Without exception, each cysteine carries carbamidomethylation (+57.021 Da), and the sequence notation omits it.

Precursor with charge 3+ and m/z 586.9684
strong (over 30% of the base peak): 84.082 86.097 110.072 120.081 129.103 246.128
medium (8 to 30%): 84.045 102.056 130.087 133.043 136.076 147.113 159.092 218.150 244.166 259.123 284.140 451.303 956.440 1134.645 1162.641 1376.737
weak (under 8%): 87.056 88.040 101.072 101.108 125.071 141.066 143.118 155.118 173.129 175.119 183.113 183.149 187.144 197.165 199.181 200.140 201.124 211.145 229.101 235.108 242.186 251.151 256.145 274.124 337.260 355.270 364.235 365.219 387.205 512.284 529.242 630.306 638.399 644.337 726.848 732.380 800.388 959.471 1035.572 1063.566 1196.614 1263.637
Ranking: {"CLILHYDMLNELPK": 0.90}
Modified residues: only the fixed ones | Elemental formula: C79H127N19O22S2 | Calculated mass: 1757.8844 Da | Precursor error: -0.6 ppm | Share of listed intensity explained: 55% | Backbone bonds with an ion: 6 of 13 | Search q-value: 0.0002 | From protein: Altered inheritance of mitochondria protein 36, mitochondrial (AIM36, Q5ALN1) | Protein positions: 234-247 | Order not shown by the fragments: C1-L2, H5-Y6, D7-L12
Ion assignments: 84.045 -> E-18 immonium, 84.082 -> K-17 immonium, 86.097 -> L/I immonium, 87.056 -> N immonium, 88.040 -> D immonium, 101.108 -> K immonium, 102.056 -> E immonium, 110.072 -> H immonium, 129.103 -> y1-18, 130.087 -> y1-17, 133.043 -> a1, 136.076 -> Y immonium, 147.113 -> y1, 244.166 -> y2, 246.128 -> a2, 274.124 -> b2, 364.235 -> internal-ILH, 387.205 -> b3, 529.242 -> internal-LHYD, 630.306 -> y10^2, 959.471 -> y8

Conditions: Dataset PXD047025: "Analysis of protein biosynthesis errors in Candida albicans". The sample material stems from Candida albicans. Experimental condition: strain: T0; genotype: wild type; material: cells; medium: YPD; time: exponential phase (OD 1.0-1.5). The enzyme used for digestion was trypsin. The measurements were made on Q Exactive.